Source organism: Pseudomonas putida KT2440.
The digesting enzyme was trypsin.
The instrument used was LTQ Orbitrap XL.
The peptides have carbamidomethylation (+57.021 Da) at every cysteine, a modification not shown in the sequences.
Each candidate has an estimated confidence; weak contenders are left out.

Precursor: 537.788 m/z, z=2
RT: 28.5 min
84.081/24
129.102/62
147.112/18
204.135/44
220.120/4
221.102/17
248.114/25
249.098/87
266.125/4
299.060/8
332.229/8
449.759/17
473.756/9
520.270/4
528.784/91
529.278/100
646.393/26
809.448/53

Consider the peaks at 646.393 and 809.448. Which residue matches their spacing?
The gap equals 163.055 and corresponds to tyrosine (Y), which has a residue mass of 163.063.

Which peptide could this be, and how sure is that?
QHYGGSLKGK
Certainty: 0.99
Next best: n/a

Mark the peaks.
- immonium K-NH3, 84.08
- y1-H2O, 129.10
- y1, 147.11
- y2, 204.14
- b2-H2O, 248.11
- b2-NH3, 249.10
- b2, 266.13
- y3, 332.23
- y9++, 473.76
- parent-H2O++, 528.78
- parent-NH3++, 529.28
- y7, 646.39
- y8, 809.45

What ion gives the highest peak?
m/z 529.278 is assigned as parent-NH3++, that is, the whole peptide after loss of ammonia.